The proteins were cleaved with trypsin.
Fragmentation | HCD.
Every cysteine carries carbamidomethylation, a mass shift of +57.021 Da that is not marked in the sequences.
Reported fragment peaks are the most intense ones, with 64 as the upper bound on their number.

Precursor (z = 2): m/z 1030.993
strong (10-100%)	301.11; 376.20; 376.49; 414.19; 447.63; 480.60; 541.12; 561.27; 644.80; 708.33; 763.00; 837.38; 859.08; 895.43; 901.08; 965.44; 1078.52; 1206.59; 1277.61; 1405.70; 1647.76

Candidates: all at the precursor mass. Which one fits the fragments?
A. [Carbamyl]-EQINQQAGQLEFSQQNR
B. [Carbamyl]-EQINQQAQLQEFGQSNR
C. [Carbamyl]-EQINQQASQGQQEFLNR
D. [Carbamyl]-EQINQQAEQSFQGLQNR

Answer: B ([Carbamyl]-EQINQQAQLQEFGQSNR). The matched b and y ions number 6 for A, 12 for B, 6 for C and 6 for D.

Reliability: 99%
Peak labels: b(2) (301.11), y(3) (376.20), b(3) (414.19), y(5) (561.27), y(6) (708.33), y(7) (837.38), y(8) (965.44), y(9) (1078.52), y(10) (1206.59), y(11) (1277.61), y(12) (1405.70), y(14) (1647.76)